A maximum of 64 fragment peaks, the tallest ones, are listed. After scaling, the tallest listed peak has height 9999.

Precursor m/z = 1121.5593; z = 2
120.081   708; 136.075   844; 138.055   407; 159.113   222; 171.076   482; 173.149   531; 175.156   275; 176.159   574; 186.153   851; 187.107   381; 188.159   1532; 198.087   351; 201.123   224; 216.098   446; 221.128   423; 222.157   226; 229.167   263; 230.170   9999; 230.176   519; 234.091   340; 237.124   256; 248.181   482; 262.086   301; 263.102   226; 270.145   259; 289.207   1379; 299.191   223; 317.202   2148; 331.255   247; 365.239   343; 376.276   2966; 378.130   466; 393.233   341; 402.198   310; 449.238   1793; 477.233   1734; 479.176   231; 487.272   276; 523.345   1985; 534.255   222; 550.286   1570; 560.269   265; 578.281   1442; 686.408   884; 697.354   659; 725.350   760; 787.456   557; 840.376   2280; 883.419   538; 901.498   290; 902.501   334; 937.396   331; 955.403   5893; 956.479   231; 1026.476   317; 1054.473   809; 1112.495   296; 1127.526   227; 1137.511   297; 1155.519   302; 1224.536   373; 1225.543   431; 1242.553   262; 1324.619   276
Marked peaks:
- 120.081: immonium F
- 136.075: immonium Y
- 159.113: internal SV-CO
- 187.107: internal SV
- 198.087: internal NT-H2O
- 201.123: internal VT
- 216.098: internal NT
- 230.170: intact tag
- 234.091: internal C(cam)T-CO
- 262.086: internal C(cam)T
- 263.102: internal FD
- 289.207: a1
- 317.202: b1
- 376.276: y1
- 378.130: internal FDD
- 402.198: internal TSVN
- 449.238: a2
- 477.233: b2
- 479.176: internal TFDD
- 523.345: y2
- 550.286: a3
- 560.269: b3-H2O
- 578.281: b3
- 686.408: y3
- 697.354: a4
- 725.350: b4
- 787.456: y4
- 840.376: b5
- 901.498: y5
- 902.501: y5 isotope
- 937.396: b6-H2O
- 955.403: b6
- 1026.476: a7
- 1054.473: b7
- 1127.526: a8
- 1137.511: b8-H2O
- 1155.519: b8
- 1224.536: b9-H2O
- 1225.543: b9-H2O isotope
- 1242.553: b9
First choice: (tmt)-SC(cam)TFDDVTSVNTYFK(tmt) (99%)
Modifications: a TMT 6/10/11-plex tag on the N-terminus, carbamidomethylation on C2 and a TMT 6/10/11-plex tag on K15
Monoisotopic mass: 2241.1029 Da
Mass error: +0.5 ppm
Explained intensity: 82%
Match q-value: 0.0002
From protein: Synaptic vesicle glycoprotein 2C (Sv2c, Q9Z2I6)
Location: 519-533
Observed mass: 2241.104 Da
Residues the ladder does not order: none

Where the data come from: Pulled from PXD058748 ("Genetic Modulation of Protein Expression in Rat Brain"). Species of origin: Rattus norvegicus. Protein cleavage by trypsin. Tandem mass spectra were obtained on Orbitrap Fusion by means of HCD fragmentation.